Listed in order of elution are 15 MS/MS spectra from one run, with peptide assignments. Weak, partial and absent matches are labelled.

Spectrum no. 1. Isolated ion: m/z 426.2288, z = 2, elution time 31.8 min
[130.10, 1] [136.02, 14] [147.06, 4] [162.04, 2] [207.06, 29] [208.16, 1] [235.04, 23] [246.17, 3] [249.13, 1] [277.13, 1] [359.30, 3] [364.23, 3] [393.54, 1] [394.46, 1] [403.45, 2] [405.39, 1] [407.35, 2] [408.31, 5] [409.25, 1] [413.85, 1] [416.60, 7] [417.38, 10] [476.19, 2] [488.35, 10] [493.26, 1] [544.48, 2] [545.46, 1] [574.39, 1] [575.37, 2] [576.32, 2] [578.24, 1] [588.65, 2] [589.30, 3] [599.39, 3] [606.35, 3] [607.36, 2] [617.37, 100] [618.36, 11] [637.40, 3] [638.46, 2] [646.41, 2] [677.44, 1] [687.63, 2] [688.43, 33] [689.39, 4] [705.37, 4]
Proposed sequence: YAEELVK 85%; alternatively something unlisted 15%
Observed mass: 850.443 Da
Peaks accounted for: 147.06 y1, 207.06 a2, 235.04 b2, 246.17 y2, 359.30 y3, 364.23 b3, 417.38 precursor-H2O^2, 488.35 y4, 589.30 b5-NH3, 599.39 y5-H2O, 606.35 b5, 617.37 y5, 618.36 y5+i, 688.43 y6, 689.39 y6+i, 705.37 b6

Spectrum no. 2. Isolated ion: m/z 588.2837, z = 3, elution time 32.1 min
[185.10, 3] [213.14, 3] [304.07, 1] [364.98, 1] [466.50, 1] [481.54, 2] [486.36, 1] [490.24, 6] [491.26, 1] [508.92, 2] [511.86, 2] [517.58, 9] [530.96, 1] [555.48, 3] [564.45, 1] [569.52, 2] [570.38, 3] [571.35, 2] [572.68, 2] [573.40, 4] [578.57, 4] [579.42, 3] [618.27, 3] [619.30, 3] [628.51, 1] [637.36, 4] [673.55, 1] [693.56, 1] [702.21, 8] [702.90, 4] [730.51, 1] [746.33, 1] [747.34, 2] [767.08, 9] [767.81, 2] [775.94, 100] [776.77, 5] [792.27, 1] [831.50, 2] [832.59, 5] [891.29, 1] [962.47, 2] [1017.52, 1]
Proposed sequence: VLFGREEGQQQ[Deamidated]GEER 55%; alternatively VLFGREEGQ[Deamidated]QQGEER 30%; alternatively VLFGREEGQQ[Deamidated]QGEER 10%
The doubt is over which residue is modified.
Observed mass: 1761.829 Da
Peaks accounted for for the leading candidate: 185.10 a2, 213.14 b2, 490.24 y4, 491.26 y4+i, 508.92 b9^2, 517.58 y13^3, 572.68 b10^2, 573.40 b5, 637.36 b11^2, 702.21 y12^2, 747.34 y6, 767.08 y13-H2O^2, 775.94 y13^2, 831.50 b7, 832.59 y14^2

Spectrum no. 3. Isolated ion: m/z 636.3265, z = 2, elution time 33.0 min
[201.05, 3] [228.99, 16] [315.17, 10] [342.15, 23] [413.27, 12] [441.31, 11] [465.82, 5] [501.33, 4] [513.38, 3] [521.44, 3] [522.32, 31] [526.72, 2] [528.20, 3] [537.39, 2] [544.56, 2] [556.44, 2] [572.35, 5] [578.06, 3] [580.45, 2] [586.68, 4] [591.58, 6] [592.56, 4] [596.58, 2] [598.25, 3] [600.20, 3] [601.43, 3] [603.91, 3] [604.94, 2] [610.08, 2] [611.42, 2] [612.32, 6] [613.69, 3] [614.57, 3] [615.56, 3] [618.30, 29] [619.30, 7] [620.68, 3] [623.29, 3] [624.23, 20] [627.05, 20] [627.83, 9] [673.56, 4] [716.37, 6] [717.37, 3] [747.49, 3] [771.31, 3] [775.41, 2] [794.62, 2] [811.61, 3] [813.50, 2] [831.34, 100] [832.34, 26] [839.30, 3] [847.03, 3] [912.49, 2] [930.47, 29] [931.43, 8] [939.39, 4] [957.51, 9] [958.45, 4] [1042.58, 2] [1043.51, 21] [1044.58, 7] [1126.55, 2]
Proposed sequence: VELVN[Deamidated]SQGEPAK 95%
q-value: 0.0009
Observed mass: 1270.638 Da
Peaks accounted for: 228.99 b2, 315.17 y3, 342.15 b3, 413.27 a4, 441.31 b4, 465.82 y9^2, 501.33 y5, 522.32 y10^2, 528.20 a5, 612.32 y6-NH3, 627.05 precursor-H2O^2, 716.37 y7, 717.37 y7+i, 771.31 b7, 831.34 y8, 832.34 y8+i, 912.49 y9-H2O, 930.47 y9, 931.43 y9+i, 939.39 b9-H2O, 957.51 b9, 958.45 b9+i, 1043.51 y10, 1044.58 y10+i

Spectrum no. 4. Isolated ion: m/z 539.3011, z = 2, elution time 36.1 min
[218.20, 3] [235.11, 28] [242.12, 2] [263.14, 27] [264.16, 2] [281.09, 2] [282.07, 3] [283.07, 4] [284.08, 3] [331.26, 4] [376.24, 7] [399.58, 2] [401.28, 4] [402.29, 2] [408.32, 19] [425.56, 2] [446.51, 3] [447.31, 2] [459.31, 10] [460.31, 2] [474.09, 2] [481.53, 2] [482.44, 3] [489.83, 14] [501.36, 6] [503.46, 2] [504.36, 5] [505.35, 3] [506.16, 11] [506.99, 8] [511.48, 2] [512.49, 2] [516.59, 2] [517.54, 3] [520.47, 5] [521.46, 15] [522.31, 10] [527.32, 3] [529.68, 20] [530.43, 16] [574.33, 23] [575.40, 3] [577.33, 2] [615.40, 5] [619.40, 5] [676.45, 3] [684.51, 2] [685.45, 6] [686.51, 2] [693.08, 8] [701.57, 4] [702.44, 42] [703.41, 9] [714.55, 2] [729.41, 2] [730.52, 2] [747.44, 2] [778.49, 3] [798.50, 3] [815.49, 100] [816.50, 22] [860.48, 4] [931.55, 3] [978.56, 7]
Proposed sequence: VYLQN[Deamidated]GAIAK 99%
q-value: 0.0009
Observed mass: 1076.588 Da
Peaks accounted for: 218.20 y2, 235.11 a2, 263.14 b2, 331.26 y3, 376.24 b3, 402.29 y4, 408.32 y8^2, 459.31 y5, 460.31 y5+i, 489.83 y9^2, 504.36 b4, 574.33 y6, 575.40 y6+i, 619.40 b5, 676.45 b6, 685.45 y7-NH3, 686.51 y7-NH3+i, 702.44 y7, 703.41 y7+i, 729.41 b7-H2O, 747.44 b7, 798.50 y8-NH3, 815.49 y8, 816.50 y8+i, 860.48 b8, 931.55 b9, 978.56 y9

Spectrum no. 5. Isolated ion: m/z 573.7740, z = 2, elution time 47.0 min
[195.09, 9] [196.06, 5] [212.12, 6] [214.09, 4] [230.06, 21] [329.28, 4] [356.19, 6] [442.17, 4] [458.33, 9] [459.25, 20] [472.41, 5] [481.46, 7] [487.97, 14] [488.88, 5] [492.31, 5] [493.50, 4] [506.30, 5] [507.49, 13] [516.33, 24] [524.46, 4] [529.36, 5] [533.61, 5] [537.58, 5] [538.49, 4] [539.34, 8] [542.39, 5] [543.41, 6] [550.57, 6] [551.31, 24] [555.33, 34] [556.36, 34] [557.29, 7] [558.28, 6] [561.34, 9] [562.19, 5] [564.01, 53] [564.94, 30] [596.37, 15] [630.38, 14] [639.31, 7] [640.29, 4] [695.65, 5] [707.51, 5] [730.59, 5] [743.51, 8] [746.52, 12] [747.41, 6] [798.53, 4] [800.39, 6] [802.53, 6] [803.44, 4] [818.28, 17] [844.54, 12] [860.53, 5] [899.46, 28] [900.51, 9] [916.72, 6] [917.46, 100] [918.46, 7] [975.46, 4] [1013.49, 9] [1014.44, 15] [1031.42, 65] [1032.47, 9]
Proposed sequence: YQGN[Deamidated]SGPLVNP 65%; alternatively YQ[Deamidated]GNSGPLVNP 35%
The doubt is over which residue is modified.
Observed mass: 1145.533 Da
Peaks accounted for for the leading candidate: 212.12 y2-H2O, 230.06 y2, 329.28 y3, 442.17 y4, 539.34 y5, 551.31 b5, 596.37 y6, 798.53 y8, 800.39 b8-H2O, 818.28 b8, 899.46 b9-H2O, 900.51 b9-H2O+i, 917.46 b9, 918.46 b9+i, 1013.49 b10-H2O, 1014.44 b10-NH3, 1031.42 b10, 1032.47 b10+i

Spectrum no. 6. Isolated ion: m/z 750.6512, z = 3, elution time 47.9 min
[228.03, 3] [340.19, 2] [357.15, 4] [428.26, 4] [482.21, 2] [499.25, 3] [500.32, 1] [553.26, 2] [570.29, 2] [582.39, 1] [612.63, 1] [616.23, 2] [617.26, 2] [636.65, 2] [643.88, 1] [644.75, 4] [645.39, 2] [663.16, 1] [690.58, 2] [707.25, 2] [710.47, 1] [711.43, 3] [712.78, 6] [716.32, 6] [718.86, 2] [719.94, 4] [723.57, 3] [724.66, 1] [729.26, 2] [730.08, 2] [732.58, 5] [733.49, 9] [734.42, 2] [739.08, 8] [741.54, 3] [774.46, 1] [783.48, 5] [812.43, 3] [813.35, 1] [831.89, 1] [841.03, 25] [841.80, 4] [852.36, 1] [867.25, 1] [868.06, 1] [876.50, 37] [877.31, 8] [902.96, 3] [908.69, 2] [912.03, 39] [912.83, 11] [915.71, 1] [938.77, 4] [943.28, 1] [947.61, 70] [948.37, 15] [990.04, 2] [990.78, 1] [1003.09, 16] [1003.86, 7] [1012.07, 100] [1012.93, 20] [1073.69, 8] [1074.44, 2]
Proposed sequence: NLEAAAN[Deamidated]GEHDEWTEM[Oxidation]YPR 60%; alternatively something unlisted 40%
Observed mass: 2248.932 Da
Peaks accounted for: 228.03 b2, 357.15 b3, 428.26 b4, 499.25 b5, 570.29 b6, 690.58 y10^2, 711.43 y5, 712.78 y18^3, 719.94 b13^2, 783.48 y12^2, 812.43 y6, 813.35 y6+i, 841.03 y13^2, 876.50 y14^2, 902.96 y15-H2O^2, 912.03 y15^2, 947.61 y16^2, 1003.09 y17-H2O^2, 1012.07 y17^2

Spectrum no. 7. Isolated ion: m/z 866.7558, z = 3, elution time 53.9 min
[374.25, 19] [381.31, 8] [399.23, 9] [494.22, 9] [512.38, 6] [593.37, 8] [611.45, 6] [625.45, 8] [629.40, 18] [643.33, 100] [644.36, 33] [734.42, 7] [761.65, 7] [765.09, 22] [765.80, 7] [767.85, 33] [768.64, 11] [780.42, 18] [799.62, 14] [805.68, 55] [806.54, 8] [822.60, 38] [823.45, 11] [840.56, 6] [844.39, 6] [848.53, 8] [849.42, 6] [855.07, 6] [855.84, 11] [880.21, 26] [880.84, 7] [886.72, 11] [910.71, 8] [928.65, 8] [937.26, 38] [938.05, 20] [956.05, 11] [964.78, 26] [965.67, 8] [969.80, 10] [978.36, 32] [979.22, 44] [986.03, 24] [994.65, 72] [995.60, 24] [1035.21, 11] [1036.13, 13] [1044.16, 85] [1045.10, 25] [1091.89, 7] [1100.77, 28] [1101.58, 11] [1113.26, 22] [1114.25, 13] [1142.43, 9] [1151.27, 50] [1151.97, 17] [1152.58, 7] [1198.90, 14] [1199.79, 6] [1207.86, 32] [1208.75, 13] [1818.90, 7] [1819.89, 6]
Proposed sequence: AILTLVNN[Deamidated]DDRDSYNLHPGDAQR 65%; alternatively AILTLVN[Deamidated]NDDRDSYNLHPGDAQR 25%; alternatively something unlisted 10%
The doubt is over which residue is modified.
Observed mass: 2597.246 Da
Peaks accounted for for the leading candidate: 374.25 y3, 381.31 b4-H2O, 399.23 b4, 494.22 b5-H2O, 512.38 b5, 593.37 b6-H2O, 611.45 b6, 629.40 y11^2, 643.33 y6, 644.36 y6+i, 734.42 y19^3, 765.09 y13^2, 767.85 y20^3, 780.42 y7, 805.68 y21^3, 822.60 y14^2, 840.56 b8, 844.39 b15-H2O^2, 880.21 y15^2, 928.65 y16-H2O^2, 937.26 y16^2, 969.80 b17-H2O^2, 978.36 b17^2, 994.65 y17^2, 1035.21 y18-H2O^2, 1044.16 y18^2, 1100.77 y19^2, 1113.26 b20^2, 1151.27 y20^2, 1152.58 y10-H2O, 1207.86 y21^2, 1818.90 b16, 1819.89 b16+i

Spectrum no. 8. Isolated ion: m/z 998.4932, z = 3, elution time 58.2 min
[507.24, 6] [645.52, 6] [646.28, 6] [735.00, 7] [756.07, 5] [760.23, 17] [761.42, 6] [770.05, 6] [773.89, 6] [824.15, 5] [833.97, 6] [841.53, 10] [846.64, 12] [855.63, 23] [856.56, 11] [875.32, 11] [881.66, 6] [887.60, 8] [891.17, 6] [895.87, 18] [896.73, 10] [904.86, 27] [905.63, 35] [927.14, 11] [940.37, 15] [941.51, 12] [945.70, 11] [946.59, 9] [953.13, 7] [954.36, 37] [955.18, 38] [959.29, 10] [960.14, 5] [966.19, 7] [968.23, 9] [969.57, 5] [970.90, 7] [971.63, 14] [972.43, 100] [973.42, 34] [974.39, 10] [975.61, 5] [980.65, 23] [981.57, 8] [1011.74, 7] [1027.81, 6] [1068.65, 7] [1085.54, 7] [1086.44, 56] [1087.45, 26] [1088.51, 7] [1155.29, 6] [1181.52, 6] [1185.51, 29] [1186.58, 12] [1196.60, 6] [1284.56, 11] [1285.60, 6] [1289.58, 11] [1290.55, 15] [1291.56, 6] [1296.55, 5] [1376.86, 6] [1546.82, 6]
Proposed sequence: LQSGDALRVPSGTTYYVVNPDNN[Deamidated]ENLR 40%; alternatively LQSGDALRVPSGTTYYVVNPDN[Deamidated]NENLR 30%; alternatively LQSGDALRVPSGTTYYVVNPDNNEN[Deamidated]LR 25%
The doubt is over which residue is modified.
Observed mass: 2992.458 Da
Peaks accounted for for the leading candidate: 760.23 y6, 761.42 y6+i, 773.89 b15^2, 841.53 b8, 855.63 b16^2, 875.32 y7, 895.87 b17-H2O^2, 904.86 b17^2, 940.37 b9, 945.70 b18-H2O^2, 954.36 b18^2, 972.43 y8, 973.42 y8+i, 1011.74 b19^2, 1086.44 y9, 1087.45 y9+i, 1155.29 y20^2, 1181.52 b12, 1185.51 y10, 1186.58 y10+i, 1284.56 y11, 1285.60 y11+i, 1296.55 b24^2, 1376.86 y25^2, 1546.82 b15

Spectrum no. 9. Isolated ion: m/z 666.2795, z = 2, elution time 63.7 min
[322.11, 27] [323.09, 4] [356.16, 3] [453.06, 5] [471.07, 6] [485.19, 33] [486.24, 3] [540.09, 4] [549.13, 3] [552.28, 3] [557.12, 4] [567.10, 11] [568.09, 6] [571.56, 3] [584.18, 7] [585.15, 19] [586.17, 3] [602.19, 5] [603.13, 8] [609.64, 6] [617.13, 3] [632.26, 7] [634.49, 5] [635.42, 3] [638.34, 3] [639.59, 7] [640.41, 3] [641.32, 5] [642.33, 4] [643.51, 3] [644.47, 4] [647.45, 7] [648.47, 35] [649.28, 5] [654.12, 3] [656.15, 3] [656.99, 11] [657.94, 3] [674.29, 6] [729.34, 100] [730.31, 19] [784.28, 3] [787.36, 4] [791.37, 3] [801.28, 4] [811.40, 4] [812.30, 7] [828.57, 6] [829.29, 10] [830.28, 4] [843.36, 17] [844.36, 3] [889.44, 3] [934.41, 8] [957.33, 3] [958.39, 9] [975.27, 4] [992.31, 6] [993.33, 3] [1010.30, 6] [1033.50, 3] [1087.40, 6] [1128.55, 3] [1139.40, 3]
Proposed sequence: EDEN[Deamidated]NPFYFR 80%; alternatively EDENN[Deamidated]PFYFR 15%
The doubt is over which residue is modified.
Observed mass: 1330.544 Da
Peaks accounted for for the leading candidate: 322.11 y2, 356.16 b3-H2O, 471.07 b4-H2O, 485.19 y3, 486.24 y3+i, 585.15 b5-H2O, 603.13 b5, 632.26 y4, 656.99 precursor-H2O^2, 729.34 y5, 730.31 y5+i, 829.29 b7-H2O, 843.36 y6, 844.36 y6+i, 958.39 y7, 992.31 b8-H2O, 1010.30 b8, 1087.40 y8, 1139.40 b9-H2O

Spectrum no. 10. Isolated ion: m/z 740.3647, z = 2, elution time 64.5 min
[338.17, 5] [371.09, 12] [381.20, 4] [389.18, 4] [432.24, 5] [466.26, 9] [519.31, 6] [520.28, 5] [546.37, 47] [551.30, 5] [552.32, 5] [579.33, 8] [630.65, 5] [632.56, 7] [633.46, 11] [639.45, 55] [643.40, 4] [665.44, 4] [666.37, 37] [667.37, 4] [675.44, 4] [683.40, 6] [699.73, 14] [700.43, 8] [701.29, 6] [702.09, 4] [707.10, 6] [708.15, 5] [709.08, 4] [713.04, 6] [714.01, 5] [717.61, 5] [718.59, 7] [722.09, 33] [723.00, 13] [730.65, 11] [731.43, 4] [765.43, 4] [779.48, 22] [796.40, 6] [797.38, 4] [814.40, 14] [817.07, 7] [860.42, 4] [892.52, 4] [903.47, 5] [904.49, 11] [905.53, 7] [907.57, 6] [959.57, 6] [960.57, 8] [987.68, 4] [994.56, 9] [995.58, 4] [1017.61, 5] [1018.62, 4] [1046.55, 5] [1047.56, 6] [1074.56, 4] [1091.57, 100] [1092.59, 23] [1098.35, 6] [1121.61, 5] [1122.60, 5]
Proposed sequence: N[Deamidated]SWPSQISLQYR 98%
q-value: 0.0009
Observed mass: 1478.715 Da
Peaks accounted for: 338.17 y2, 371.09 b3-H2O, 389.18 b3, 466.26 y3, 546.37 y9^2, 579.33 y4, 639.45 y10^2, 666.37 y5, 667.37 y5+i, 779.48 y6, 796.40 b7-H2O, 814.40 b7, 907.57 y7, 994.56 y8, 995.58 y8+i, 1074.56 y9-NH3, 1091.57 y9, 1092.59 y9+i

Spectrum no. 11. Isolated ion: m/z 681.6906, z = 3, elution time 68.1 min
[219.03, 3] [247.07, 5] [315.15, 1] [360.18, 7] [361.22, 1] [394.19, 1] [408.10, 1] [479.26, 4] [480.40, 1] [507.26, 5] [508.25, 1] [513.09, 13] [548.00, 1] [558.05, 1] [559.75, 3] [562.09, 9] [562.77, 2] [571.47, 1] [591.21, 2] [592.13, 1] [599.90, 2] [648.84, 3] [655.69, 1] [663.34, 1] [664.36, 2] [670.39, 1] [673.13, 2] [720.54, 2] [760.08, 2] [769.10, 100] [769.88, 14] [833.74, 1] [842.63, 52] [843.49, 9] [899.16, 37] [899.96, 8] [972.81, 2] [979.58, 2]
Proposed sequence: VFIFPEESN[Deamidated]TAHVSLVPR 95%
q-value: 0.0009
Observed mass: 2042.050 Da
Peaks accounted for: 219.03 a2, 247.07 b2, 360.18 b3, 361.22 b3+i, 479.26 a4, 507.26 b4, 508.25 b4+i, 513.09 y14^3, 562.09 y15^3, 599.90 y16^3, 648.84 y17^3, 720.54 y13^2, 769.10 y14^2, 842.63 y15^2, 899.16 y16^2, 979.58 y9

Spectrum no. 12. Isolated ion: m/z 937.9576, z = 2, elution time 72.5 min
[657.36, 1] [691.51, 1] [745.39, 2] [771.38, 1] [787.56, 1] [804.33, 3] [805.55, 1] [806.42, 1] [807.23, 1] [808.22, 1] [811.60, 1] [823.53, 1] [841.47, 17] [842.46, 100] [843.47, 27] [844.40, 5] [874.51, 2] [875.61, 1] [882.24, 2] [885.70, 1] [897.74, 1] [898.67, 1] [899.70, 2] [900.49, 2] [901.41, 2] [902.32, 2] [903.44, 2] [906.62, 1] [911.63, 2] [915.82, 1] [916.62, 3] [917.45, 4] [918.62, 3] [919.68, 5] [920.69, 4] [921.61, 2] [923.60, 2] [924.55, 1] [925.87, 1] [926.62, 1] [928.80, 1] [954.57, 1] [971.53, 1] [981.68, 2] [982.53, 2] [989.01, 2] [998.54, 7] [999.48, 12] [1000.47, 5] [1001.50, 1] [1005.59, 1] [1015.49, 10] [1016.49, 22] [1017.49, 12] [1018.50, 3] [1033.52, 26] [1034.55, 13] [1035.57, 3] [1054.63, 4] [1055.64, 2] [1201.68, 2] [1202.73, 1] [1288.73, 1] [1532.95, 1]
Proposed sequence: NNNPFSFLVPPQESQ[Deamidated]R 45%; alternatively NNNPFSFLVPPQ[Deamidated]ESQR 40%; alternatively something unlisted 15%
The doubt is over which residue is modified.
Observed mass: 1873.901 Da
Peaks accounted for for the leading candidate: 804.33 b7-NH3, 842.46 y7, 843.47 y7+i, 916.62 b8-H2O, 917.45 b8-NH3, 1015.49 b9-H2O, 1016.49 b9-NH3, 1017.49 b9-NH3+i, 1033.52 b9, 1034.55 b9+i, 1054.63 y9, 1055.64 y9+i, 1201.68 y10, 1202.73 y10+i

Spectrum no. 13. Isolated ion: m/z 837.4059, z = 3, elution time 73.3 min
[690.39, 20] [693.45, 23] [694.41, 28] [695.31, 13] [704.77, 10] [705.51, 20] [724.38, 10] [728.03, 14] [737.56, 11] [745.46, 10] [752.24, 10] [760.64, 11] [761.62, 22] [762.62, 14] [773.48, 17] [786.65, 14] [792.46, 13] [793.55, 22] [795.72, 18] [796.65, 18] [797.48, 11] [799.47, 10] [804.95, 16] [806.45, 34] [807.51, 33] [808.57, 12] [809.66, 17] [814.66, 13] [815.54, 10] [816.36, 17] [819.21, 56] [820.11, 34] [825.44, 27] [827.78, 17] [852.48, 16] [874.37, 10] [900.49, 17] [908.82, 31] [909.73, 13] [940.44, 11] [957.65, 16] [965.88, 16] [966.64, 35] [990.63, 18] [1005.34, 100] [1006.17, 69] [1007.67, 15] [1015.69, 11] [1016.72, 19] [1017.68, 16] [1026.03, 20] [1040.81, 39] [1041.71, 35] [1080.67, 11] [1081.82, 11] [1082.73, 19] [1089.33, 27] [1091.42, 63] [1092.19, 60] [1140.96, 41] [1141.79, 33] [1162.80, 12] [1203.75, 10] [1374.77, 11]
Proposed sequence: N[Deamidated]AM[Oxidation]FVPHYNLNANSIIYALN[Deamidated]GR 65%; alternatively NAM[Oxidation]FVPHYN[Deamidated]LNANSIIYALN[Deamidated]GR 25%; alternatively NAM[Oxidation]FVPHYNLN[Deamidated]ANSIIYALN[Deamidated]GR 5%
The doubt is over which residue is modified.
Observed mass: 2509.196 Da
Peaks accounted for for the leading candidate: 694.41 y6, 852.48 b15^2, 990.63 b17^2 or y9-NH3, 1007.67 y9, 1015.69 y18^2, 1026.03 b18^2, 1082.73 b19^2, 1089.33 y19^2, 1091.42 b9, 1162.80 y20^2

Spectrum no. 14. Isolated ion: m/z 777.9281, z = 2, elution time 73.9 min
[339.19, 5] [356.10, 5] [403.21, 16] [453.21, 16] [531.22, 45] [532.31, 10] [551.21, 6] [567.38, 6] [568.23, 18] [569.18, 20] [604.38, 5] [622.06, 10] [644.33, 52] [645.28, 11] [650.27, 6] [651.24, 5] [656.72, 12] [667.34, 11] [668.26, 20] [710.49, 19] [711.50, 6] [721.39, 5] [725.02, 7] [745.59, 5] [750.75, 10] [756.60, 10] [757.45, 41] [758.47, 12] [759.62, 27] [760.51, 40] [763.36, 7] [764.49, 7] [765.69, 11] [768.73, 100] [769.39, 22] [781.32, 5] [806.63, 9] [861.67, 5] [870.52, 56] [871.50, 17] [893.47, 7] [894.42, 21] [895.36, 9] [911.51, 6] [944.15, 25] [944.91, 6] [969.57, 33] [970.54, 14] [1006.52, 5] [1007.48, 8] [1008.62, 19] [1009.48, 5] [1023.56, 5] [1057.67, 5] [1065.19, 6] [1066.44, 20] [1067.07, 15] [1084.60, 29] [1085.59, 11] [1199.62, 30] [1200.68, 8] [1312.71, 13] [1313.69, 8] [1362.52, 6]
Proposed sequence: QNLN[Deamidated]DVLLLQLDR 95%
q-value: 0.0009
Observed mass: 1553.842 Da
Peaks accounted for: 339.19 b3-NH3, 356.10 b3, 403.21 y3, 453.21 b4-H2O, 531.22 y4, 532.31 y4+i, 568.23 b5-H2O, 569.18 b5-NH3, 644.33 y5, 645.28 y5+i, 667.34 b6-H2O, 668.26 b6-NH3, 757.45 y6, 758.47 y6+i, 768.73 precursor-H2O^2, 781.32 b7-NH3, 870.52 y7, 871.50 y7+i, 893.47 b8-H2O, 894.42 b8-NH3, 895.36 b8-NH3+i, 911.51 b8, 969.57 y8, 970.54 y8+i, 1006.52 b9-H2O, 1007.48 b9-NH3, 1084.60 y9, 1085.59 y9+i, 1199.62 y10, 1200.68 y10+i, 1312.71 y11, 1313.69 y11+i

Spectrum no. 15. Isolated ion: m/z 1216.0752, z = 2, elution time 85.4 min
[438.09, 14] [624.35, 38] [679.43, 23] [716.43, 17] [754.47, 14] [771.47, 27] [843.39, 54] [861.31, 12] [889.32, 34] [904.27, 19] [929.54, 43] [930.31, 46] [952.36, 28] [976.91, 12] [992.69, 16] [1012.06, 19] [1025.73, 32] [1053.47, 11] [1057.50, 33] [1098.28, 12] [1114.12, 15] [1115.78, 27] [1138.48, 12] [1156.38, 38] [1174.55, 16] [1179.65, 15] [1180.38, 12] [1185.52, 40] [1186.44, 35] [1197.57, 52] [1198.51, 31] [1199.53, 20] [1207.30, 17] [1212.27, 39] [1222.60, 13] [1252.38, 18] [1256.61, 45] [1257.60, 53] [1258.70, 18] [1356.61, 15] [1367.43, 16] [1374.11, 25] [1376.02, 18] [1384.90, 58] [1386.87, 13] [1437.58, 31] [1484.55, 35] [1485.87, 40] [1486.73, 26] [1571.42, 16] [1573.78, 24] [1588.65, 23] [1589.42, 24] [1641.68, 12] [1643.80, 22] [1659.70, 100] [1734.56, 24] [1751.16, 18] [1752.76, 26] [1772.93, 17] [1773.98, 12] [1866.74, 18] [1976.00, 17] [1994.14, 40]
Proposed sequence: FESFFLSSTQAQ[Deamidated]QSYLQGFSK 60%; alternatively FESFFLSSTQAQQSYLQGFSK isolated at M+1 20%; alternatively FESFFLSSTQAQQ[Deamidated]SYLQGFSK 5%; alternatively something unlisted 15%
Observed mass: 2430.136 Da
Peaks accounted for for the leading candidate: 438.09 y4, 679.43 y6, 771.47 b6, 929.54 y8, 1057.50 y9, 1174.55 b10, 1207.30 precursor-H2O^2, 1257.60 y11, 1258.70 y11+i, 1356.61 b12-H2O, 1573.78 y14, 1643.80 y15-NH3, 1752.76 b15, 1976.00 b17-H2O, 1994.14 b17

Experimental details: Proteins were subjected to digestion with trypsin. Recorded with CID fragmentation (instrument: LTQ Orbitrap Velos). Fragments were measured at unit resolution, so match them within 0.5 m/z.